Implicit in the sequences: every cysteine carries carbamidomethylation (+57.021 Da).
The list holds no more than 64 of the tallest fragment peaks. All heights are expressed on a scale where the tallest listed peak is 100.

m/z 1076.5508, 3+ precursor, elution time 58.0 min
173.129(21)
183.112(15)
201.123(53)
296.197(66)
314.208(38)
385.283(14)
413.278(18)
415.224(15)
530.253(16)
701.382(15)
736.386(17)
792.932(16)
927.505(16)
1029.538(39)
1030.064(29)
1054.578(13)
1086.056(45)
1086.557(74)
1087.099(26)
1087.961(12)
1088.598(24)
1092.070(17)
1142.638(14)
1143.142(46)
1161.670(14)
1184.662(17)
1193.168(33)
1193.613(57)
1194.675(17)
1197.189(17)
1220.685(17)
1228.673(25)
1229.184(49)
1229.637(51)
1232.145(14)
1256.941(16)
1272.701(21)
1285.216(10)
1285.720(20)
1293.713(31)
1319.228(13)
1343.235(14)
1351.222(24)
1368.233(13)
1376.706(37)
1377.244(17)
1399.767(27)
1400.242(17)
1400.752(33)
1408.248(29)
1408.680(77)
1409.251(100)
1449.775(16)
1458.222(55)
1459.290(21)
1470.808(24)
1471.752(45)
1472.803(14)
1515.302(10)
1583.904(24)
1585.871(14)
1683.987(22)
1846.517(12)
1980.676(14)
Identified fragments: 1086.06 y19++ | 201.12 b2 | 314.21 b3 | 413.28 b4 | 183.11 b2-H2O | 296.20 b3-H2O | 173.13 a2 | 385.28 a4 | 1086.56 y19++ M+1
What it could be:
1. LSIVDDEATLNGM[+15.9949]GLVIAQALSEYNRQYK	0.60
Measured neutral mass: 3226.631 Da

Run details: The specimen is from Homo sapiens. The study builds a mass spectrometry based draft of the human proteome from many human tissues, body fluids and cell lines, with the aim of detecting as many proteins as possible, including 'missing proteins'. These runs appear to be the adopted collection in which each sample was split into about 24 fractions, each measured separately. The proteins had been digested by trypsin. MS2 fragmentation method: HCD.